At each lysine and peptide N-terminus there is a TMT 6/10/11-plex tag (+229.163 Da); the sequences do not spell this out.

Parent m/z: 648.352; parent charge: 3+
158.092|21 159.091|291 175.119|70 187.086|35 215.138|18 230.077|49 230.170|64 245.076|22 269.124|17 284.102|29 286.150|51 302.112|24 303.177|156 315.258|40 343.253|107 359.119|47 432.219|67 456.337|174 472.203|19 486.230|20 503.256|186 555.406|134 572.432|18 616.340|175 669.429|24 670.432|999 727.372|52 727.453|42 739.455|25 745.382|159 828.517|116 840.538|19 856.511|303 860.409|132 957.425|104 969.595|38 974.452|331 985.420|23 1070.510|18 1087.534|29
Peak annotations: 175.119 (y1 +R), 303.177 (y2 +Q), 432.219 (y3 +E), 503.256 (y4 +A), 616.340 (y5 +L), 745.382 (y6 +E), 860.409 (y7 +D), 974.452 (y8 +N), 1087.534 (y9 +I), 343.253 (b1 +I), 456.337 (b2 +L), 555.406 (b3 +V), 670.432 (b4 +D), 856.511 (b5 +W), 969.595 (b6 +I), 158.092 (y1-NH3), 286.150 (y2-NH3), 486.230 (y4-NH3), 727.372 (y6-H2O), 957.425 (y8-NH3), 1070.510 (y9-NH3), 315.258 (a1), 828.517 (a5), 230.077 (int. ND), 245.076 (int. DE), 302.112 (int. DW), 359.119 (int. NDE), 472.203 (int. INDE), 159.091 (imm W), 230.170 (whole tag)
Best match: ILVDWINDELAEQR
Posterior probability: 0.99
Modified residues: only the fixed ones | Molecular formula: C84[13C]4H140N21[15N]O27 | Calculated mass: 1942.0363 Da | Matched intensity: 94% | Bond coverage: 13 of 13 | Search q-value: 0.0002 | Taxon: Drosophila melanogaster | Neutral mass: 1942.034 Da | Order taken from the database: none

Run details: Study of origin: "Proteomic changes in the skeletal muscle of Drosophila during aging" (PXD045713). This one is from Drosophila melanogaster. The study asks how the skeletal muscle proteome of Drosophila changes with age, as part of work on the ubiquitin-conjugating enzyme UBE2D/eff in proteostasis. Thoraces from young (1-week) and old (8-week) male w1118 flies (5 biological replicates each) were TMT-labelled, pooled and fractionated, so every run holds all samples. Sample conditions: run type: fraction series; strain: w1118; material: thorax (skeletal muscle), male; mixed conditions: age 1 week and 8 weeks; fraction: 1. Peptides were generated by digestion with trypsin. How were the spectra acquired? On Orbitrap Fusion, using HCD.